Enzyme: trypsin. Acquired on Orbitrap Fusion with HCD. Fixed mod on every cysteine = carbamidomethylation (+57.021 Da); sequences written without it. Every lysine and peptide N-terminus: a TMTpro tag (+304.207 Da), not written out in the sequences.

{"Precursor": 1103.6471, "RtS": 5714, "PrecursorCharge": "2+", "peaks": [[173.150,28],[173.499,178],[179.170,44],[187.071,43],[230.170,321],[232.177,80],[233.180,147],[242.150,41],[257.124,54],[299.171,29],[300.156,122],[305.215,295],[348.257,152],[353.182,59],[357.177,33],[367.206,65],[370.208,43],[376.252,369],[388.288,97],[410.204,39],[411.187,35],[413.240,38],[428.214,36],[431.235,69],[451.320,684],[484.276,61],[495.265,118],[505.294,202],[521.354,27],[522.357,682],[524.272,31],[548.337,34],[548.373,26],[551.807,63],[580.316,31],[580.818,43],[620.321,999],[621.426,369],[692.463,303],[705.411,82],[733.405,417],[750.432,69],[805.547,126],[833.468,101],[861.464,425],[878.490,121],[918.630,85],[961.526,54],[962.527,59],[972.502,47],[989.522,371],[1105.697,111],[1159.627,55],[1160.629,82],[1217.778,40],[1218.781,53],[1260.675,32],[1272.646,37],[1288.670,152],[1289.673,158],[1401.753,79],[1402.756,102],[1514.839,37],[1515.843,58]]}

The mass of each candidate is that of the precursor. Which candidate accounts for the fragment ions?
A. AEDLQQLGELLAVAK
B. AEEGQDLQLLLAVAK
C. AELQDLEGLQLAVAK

Option A. How many b and y ions match? 17 for A, 11 for B and 11 for C.

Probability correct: 99%
Assignments: [(187.071, "internal-GE"), (242.150, "internal-LQ"), (257.124, "internal-QQ"), (299.171, "internal-QLG"), (300.156, "internal-LGE"), (305.215, "intact tag"), (348.257, "a(1)"), (357.177, "internal-DLQ"), (370.208, "internal-LQQ"), (376.252, "b(1)"), (413.240, "internal-LGEL"), (428.214, "internal-QLGE"), (451.320, "y(1)"), (505.294, "b(2)"), (522.357, "y(2)"), (620.321, "b(3)"), (621.426, "y(3)"), (692.463, "y(4)"), (705.411, "a(4)"), (733.405, "b(4)"), (805.547, "y(5)"), (833.468, "a(5)"), (861.464, "b(5)"), (918.630, "y(6)"), (961.526, "a(6)"), (962.527, "a(6) 13C"), (972.502, "b(6)-17"), (989.522, "b(6)"), (1159.627, "b(8)"), (1217.778, "y(9)"), (1218.781, "y(9) 13C"), (1260.675, "a(9)"), (1288.670, "b(9)"), (1289.673, "b(9) 13C"), (1401.753, "b(10)"), (1402.756, "b(10) 13C"), (1514.839, "b(11)"), (1515.843, "b(11) 13C")]